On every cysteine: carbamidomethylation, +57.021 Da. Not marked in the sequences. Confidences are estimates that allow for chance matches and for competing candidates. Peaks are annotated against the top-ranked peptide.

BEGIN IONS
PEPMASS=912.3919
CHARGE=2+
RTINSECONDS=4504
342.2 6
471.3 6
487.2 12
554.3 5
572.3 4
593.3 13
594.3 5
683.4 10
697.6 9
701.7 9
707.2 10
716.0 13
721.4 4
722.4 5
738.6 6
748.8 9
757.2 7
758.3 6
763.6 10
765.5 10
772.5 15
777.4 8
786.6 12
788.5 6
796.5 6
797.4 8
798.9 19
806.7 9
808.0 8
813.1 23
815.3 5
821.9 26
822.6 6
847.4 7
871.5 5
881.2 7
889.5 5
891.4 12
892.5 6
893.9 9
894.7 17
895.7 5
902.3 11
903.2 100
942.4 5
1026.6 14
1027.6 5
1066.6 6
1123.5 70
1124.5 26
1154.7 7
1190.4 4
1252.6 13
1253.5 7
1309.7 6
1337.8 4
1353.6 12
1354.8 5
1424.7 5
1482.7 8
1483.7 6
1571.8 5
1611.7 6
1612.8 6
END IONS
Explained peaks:
* 889.5 = y8
* 1026.6 = y9
* 1123.5 = y10
* 1252.6 = y11
* 1353.6 = y12
* 1482.7 = y13
* 1611.7 = y14
* 806.7 = y14++
* 342.2 = b3
* 471.3 = b4
* 572.3 = b5
* 1066.6 = b9
* 1309.7 = b12
* 1424.7 = b13
* 1571.8 = b14
* 786.6 = b14++
* 821.9 = b15++
* 871.5 = y8-H2O
* 797.4 = y14-H2O++
* 554.3 = b5-H2O
* 683.4 = b6-H2O or y6-H2O
* 903.2 = parent-H2O++
* 1027.6 = y9 M+1
* 1124.5 = y10 M+1
* 1253.5 = y11 M+1
* 1354.8 = y12 M+1
* 1483.7 = y13 M+1
* 1612.8 = y14 M+1
Suggested sequence: IVEETEPHMGGEDFAY (99%)
PTMs: none | Precursor mass error: -1.5 ppm | Intensity explained: 56%

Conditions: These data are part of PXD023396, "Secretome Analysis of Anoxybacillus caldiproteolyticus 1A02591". Sample from Thermaerobacillus caldiproteolyticus. Secreted proteases of a thermophilic deep-sea hydrothermal vent bacterium were surveyed to understand its role in organic nitrogen degradation. The strain was grown in casein medium and the culture supernatant proteome was analysed in a single run. Sample details: strain: 1A02591; material: culture supernatant (secretome); medium: casein medium (0.3% casein, 0.2% yeast extract, artificial seawater, pH 7.5); time: 12 h growth at 55°C; extract: TCA/acetone precipitated proteins, trypsin digest; genome: JAEILW000000000. Digestion of the proteins employed trypsin. Spectra from LTQ Orbitrap Elite, fragmentation method CID. Fragment tolerance: 0.5 m/z.